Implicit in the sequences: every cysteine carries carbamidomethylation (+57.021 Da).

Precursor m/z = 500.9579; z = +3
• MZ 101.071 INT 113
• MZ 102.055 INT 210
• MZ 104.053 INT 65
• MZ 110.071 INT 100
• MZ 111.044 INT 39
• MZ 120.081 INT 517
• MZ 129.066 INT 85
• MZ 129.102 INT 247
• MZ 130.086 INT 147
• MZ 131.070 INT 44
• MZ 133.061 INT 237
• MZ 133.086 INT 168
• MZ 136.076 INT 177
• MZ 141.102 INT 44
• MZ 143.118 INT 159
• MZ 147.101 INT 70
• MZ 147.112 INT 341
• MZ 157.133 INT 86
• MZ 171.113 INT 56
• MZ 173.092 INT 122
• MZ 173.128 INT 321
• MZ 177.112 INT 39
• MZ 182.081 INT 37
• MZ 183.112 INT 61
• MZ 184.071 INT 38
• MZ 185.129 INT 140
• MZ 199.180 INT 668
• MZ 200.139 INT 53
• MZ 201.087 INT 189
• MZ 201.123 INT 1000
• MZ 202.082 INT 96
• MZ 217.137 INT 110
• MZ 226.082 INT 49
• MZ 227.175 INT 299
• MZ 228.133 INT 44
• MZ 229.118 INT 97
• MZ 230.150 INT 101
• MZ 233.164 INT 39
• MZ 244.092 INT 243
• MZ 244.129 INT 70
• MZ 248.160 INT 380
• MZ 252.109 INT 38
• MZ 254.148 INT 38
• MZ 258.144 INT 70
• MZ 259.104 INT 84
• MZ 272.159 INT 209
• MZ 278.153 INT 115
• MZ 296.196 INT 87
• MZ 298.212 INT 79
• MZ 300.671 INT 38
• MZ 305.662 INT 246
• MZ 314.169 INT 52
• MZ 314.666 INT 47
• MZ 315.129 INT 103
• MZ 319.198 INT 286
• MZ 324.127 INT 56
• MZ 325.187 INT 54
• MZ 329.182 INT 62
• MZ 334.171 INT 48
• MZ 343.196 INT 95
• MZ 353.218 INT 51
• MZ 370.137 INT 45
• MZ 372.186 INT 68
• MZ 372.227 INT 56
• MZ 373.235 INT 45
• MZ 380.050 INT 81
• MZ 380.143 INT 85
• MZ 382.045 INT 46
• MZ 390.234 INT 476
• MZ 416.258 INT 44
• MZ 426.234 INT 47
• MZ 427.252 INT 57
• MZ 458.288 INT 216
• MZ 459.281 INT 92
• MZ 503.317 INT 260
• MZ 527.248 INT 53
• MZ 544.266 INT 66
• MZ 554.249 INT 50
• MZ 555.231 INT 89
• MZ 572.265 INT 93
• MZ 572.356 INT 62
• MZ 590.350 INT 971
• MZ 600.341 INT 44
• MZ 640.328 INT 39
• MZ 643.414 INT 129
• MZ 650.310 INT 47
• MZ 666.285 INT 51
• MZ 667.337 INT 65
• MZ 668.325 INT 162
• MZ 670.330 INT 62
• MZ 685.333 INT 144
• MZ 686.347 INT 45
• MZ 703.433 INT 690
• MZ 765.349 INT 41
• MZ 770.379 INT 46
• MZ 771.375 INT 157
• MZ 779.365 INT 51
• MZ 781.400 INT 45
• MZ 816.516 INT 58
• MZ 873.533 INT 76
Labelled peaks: 147.112 = y1 +K | 248.160 = y2 +T | 319.198 = y3 +A | 390.234 = y4 +A | 503.317 = y5 +I | 590.350 = y6 +S | 703.433 = y7 +L | 816.516 = y8 +I | 873.533 = y9 +G | 227.175 = b2 +II | 298.212 = b3 +A | 427.252 = b4 +E | 129.102 = y1-H2O | 130.086 = y1-NH3 | 230.150 = y2-H2O | 372.227 = y4-H2O | 667.337 = b7-H2O | 668.325 = b7-NH3 | 781.400 = b8-NH3 | 199.180 = a2 | 244.129 = AAT internal | 254.148 = SIA-H2O internal | 258.144 = SGI internal | 259.104 = NSG internal | 272.159 = SIA internal | 314.169 = IAE internal | 315.129 = AEN internal | 343.196 = SIAA internal | 372.186 = NSGI internal | 102.055 = E immonium
Leading candidate: IIAENSGILSIAATK
Estimated confidence: 99%
Close rivals: none close
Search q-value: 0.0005
Order taken from the database: N5-S6

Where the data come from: The peptides result from digestion with trypsin. Fragment spectra were generated by HCD and measured on Q Exactive HF.